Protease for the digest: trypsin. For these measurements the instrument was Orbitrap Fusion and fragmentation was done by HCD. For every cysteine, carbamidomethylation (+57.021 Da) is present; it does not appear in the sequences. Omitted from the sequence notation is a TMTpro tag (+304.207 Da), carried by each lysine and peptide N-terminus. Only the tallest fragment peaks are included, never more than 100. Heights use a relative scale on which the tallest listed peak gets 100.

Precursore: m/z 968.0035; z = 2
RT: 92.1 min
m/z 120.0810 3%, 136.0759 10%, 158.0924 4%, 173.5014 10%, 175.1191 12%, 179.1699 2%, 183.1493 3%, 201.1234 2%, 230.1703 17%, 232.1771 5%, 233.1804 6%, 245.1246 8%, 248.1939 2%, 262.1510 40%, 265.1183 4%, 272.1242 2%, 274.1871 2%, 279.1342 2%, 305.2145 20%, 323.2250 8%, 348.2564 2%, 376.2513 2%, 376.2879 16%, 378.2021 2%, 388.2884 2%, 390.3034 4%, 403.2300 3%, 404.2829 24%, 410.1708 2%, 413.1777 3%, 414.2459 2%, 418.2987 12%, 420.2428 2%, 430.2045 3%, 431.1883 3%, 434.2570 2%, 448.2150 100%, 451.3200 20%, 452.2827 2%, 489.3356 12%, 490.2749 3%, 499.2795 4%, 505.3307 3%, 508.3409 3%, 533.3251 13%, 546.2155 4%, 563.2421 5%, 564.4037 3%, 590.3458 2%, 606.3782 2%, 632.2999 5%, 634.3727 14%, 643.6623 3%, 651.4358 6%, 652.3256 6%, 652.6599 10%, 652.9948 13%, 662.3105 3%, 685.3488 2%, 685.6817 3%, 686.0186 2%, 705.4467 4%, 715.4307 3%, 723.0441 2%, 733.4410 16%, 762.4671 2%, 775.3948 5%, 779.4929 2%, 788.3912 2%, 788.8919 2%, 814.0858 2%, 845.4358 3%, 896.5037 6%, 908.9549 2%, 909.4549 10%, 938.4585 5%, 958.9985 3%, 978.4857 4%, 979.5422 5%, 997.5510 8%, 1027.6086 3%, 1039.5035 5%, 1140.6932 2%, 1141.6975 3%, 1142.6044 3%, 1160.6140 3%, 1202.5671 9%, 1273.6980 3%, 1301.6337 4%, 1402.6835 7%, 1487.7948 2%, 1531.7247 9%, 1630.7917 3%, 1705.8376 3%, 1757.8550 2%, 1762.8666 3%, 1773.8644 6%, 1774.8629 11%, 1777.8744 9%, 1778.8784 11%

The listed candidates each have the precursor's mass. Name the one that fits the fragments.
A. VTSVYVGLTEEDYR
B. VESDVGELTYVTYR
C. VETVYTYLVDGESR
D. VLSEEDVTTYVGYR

C
The b and y ions that match come to 4 for A, 5 for B, 21 for C and 5 for D.

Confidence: 99%
Peak annotations: 448.2150 is y4, 262.1510 is y2, 404.2829 is b1, 305.2145 is intact tag, 733.4410 is b4, 376.2879 is a1, 634.3727 is b3, 533.3251 is b2, 175.1191 is y1, 136.0759 is imm(Y), 1202.5671 is y10, 1531.7247 is y13, 245.1246 is y2-NH3, 997.5510 is b6, 1402.6835 is y12, 896.5037 is b5, 563.2421 is y5, 775.3948 is y7, 979.5422 is b6-H2O, 938.4585 is y8, 1039.5035 is y9, 546.2155 is y5-NH3, 705.4467 is a4, 158.0924 is y1-NH3, 265.1183 is int(YT), 1301.6337 is y11, 715.4307 is b4-H2O, 662.3105 is y6, 958.9985 is precursor-H2O++, 1160.6140 is b7, 1273.6980 is b8, 505.3307 is a2, 431.1883 is y4-NH3, 1142.6044 is b7-H2O, 430.2045 is y4-H2O, 272.1242 is int(VDG), 378.2021 is int(TYL), 201.1234 is int(TV), 1487.7948 is b10, 606.3782 is a3